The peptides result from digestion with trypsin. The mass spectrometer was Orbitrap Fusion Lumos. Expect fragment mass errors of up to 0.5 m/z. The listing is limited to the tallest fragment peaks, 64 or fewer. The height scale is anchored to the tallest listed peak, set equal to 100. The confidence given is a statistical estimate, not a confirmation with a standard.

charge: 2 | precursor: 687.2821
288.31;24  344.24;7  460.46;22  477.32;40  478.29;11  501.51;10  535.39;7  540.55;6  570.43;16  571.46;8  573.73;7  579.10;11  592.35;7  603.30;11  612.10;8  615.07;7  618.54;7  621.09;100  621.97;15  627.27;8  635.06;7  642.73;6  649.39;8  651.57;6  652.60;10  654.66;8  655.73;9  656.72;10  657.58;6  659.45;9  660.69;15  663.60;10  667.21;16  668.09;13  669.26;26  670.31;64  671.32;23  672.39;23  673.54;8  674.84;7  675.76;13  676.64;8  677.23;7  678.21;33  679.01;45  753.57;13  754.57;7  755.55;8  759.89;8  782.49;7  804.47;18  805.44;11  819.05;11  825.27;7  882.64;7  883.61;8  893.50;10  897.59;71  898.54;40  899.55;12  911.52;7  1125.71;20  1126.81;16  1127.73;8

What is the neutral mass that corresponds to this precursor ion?
Subtract 1.00728 from the m/z and multiply the result by 2: 1372.550 Da.

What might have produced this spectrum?
KPQDTPDDPMDD
Probability correct: 0.95
Other possibilities: none found

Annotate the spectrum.
477.32: y4 | 592.35: y5 | 804.47: y7 | 570.43: b5 | 782.49: b7 | 897.59: b8 | 1125.71: b10 | 621.09: b11++ | 649.39: b6-H2O | 678.21: precursor-H2O++ | 478.29: y4 iso1 | 805.44: y7 iso1 | 898.54: b8 iso1 | 1126.81: b10 iso1

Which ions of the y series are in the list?
y4, y5 and y7.

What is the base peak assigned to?
That's b11++ at m/z 621.09, in other words the first 11 residues (KPQDTPDDPMD), charge 2+.

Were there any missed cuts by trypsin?
None.